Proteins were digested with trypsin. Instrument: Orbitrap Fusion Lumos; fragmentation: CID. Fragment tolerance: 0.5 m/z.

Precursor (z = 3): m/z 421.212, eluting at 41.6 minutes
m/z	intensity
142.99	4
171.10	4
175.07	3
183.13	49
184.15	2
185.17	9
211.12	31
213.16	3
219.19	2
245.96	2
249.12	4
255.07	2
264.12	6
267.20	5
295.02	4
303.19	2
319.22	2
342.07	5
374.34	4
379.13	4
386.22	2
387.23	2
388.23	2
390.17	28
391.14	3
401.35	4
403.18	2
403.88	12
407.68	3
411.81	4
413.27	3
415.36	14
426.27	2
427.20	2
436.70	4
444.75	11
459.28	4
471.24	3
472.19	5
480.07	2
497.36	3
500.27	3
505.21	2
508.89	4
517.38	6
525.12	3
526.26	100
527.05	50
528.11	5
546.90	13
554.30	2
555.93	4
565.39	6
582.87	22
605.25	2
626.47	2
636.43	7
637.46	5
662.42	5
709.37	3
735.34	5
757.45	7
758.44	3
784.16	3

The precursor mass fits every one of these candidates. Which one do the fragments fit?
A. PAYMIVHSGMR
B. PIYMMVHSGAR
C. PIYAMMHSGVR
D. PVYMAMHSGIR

The answer is B. Per candidate, the matched b and y ions number 3 for A, 20 for B, 6 for C and 5 for D.

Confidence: firm, 99%
Fragment matches:
  175.07 y1
  183.13 a2
  211.12 b2
  303.19 y3
  374.34 b3
  390.17 y4
  391.14 y4 13C
  415.36 p-H2O+++
  444.75 y8++
  505.21 b4
  526.26 y9++
  582.87 y10++
  626.47 y6
  735.34 b6
  757.45 y7
  758.44 y7 13C